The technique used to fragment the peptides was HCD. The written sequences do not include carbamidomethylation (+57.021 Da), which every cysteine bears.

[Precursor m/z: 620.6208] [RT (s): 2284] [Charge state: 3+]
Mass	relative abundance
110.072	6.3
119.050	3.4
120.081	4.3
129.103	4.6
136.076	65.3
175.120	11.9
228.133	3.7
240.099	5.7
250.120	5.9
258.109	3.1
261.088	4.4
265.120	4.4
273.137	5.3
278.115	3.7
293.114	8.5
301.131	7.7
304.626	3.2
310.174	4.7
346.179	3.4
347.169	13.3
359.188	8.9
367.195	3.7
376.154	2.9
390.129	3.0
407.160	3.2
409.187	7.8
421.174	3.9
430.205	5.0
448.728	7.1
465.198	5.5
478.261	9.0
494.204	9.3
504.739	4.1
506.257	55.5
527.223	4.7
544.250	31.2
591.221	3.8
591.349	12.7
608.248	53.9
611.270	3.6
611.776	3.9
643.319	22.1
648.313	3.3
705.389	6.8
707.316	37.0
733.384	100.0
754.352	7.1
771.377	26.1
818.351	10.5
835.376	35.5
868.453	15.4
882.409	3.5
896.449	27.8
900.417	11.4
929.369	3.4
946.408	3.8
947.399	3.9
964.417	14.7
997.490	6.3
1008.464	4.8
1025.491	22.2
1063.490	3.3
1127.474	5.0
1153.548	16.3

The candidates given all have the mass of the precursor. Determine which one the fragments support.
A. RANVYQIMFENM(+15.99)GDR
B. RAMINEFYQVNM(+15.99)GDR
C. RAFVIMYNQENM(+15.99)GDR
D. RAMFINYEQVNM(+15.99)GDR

Answer: D, RAMFINYEQVNM(+15.99)GDR. Counting the matched b and y ions gives 5 for A, 10 for B, 5 for C and 18 for D.

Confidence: 99%
Labelled peaks: b6 733.384; Y immonium 136.076; b4 506.257; y5 608.248; y6 707.316; y7 835.376; y5-64 544.250; b7 896.449; y7-64 771.377; b8 1025.491; y6-64 643.319; b9 1153.548; a7 868.453; y8 964.417; y3 347.169; y1 175.120; y8-64 900.417; y7-17 818.351; y4 494.204; a4 478.261; b3 359.188; internal YE 293.114; y7-18^2 409.187; b7^2 448.728; a6 705.389; a8 997.490; internal NY-28 250.120; internal EQ-18 240.099; y9 1127.474; y4-64 430.205; b8-17 1008.464; b5^2 310.174; internal YE-28 265.120; F immonium 120.081; b8-17^2 504.739; internal YEQ 421.174; y8-17 947.399; y8-18 946.408; y5-17 591.221; b6^2 367.195; internal IN 228.133; internal NY 278.115; y9-64 1063.490; internal NYE 407.160; y5^2 304.626; internal EQ 258.109